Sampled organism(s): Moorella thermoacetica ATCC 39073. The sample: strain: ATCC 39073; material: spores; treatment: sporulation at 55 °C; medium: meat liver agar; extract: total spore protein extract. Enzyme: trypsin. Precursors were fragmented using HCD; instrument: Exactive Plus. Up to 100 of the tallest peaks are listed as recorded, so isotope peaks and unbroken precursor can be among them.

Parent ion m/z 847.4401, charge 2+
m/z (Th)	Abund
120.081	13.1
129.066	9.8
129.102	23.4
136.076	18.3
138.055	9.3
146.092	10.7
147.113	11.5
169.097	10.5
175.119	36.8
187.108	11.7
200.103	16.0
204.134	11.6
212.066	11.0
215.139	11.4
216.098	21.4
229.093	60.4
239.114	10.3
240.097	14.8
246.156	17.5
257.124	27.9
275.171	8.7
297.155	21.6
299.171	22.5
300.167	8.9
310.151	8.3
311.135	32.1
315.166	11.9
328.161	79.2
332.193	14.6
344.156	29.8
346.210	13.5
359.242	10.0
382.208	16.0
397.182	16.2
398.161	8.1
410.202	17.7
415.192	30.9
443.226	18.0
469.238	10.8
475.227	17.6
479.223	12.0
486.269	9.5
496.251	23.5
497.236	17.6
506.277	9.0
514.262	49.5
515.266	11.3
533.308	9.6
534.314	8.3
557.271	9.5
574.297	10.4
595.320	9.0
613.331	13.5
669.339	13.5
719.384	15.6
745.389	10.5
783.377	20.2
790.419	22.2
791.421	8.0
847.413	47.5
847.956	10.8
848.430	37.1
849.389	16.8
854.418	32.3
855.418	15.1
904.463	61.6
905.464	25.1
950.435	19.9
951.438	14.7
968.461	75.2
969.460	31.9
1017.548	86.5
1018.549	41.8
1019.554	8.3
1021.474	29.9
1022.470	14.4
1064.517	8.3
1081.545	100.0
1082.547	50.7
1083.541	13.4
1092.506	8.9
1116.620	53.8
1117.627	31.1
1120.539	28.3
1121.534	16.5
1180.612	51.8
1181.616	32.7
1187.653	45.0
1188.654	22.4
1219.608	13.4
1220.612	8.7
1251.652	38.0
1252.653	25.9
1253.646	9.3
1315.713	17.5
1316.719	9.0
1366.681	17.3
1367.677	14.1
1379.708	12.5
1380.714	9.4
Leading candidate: VSQQAVLNANYM(+15.99)LAR
Confidence in the match: 99%
Modifications: oxidation on M12; Formula: C72H120N22O23S; Theoretical neutral mass: 1692.8617 Da; Mass error: +2.3 ppm; Share of listed intensity explained: 65%; Bonds covered: 13 of 14; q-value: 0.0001; From protein: Probable glycine dehydrogenase (decarboxylating) subunit 2 (gcvPB, Q2RH49); Protein positions: 350-364; Neutral mass: 1692.866 Da; Order taken from the database: V1-S2
Explained peaks: 175.119: y1 +R; 246.156: y2 +A; 359.242: y3 +L; 506.277: y4 +M(+15.99); 669.339: y5 +Y; 783.377: y6 +N; 854.418: y7 +A; 968.461: y8 +N; 1081.545: y9 +L; 1180.612: y10 +V; 1251.652: y11 +A; 1379.708: y12 +Q; 187.108: b2 +VS; 315.166: b3 +Q; 443.226: b4 +Q; 514.262: b5 +A; 613.331: b6 +V; 719.384: y6-CH4SO; 790.419: y7-CH4SO; 904.463: y8-CH4SO; 1017.548: y9-CH4SO; 1064.517: y9-NH3; 1116.620: y10-CH4SO; 1187.653: y11-CH4SO; 1315.713: y12-CH4SO; 169.097: b2-H2O; 297.155: b3-H2O; 496.251: b5-H2O; 497.236: b5-NH3; 595.320: b6-H2O; 486.269: a5; 299.171: int. QAV; 328.161: int. QQA; 344.156: int. SQQ; 415.192: int. SQQA; 136.076: Imm-Y; 515.266: b5 iso1; 791.421: y7-CH4SO iso1; 855.418: y7 iso1; 905.464: y8-CH4SO iso1; 969.460: y8 iso1; 1018.549: y9-CH4SO iso1; 1019.554: y9-CH4SO iso2; 1082.547: y9 iso1; 1083.541: y9 iso2; 1117.627: y10-CH4SO iso1; 1181.616: y10 iso1; 1188.654: y11-CH4SO iso1; 1252.653: y11 iso1; 1253.646: y11 iso2; 1316.719: y12-CH4SO iso1; 1380.714: y12 iso1